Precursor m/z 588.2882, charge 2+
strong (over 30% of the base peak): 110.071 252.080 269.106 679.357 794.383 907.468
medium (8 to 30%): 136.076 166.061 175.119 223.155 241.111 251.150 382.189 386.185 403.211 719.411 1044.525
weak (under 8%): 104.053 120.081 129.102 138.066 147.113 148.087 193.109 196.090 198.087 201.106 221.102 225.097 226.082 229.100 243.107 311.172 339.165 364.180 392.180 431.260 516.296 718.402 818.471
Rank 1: no confident match
Neutral mass: 1174.562 Da

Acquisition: Sampled organism(s): Saccharomycopsis capsularis. The study asks whether the conserved tRNA-Leu(CAG) gene in Saccharomycopsis yeasts causes CUG codons to be read as leucine as well as serine, especially during meiosis and sporulation. This dataset holds label-free proteomics of sporulating Saccharomycopsis capsularis CBS5638 cultures, processed either as column-fractionated peptides or as whole cell lysates. The aim is to detect which amino acid is found at CUG codon sites. The sample: strain: CBS5638; material: cells; treatment: sporulation; time: 24 days; medium: YM agar. The digest was prepared with trypsin. Recorded on Q Exactive. These are deconvoluted peaks, so an ion of higher charge, the precursor included, can appear at its 1+ m/z.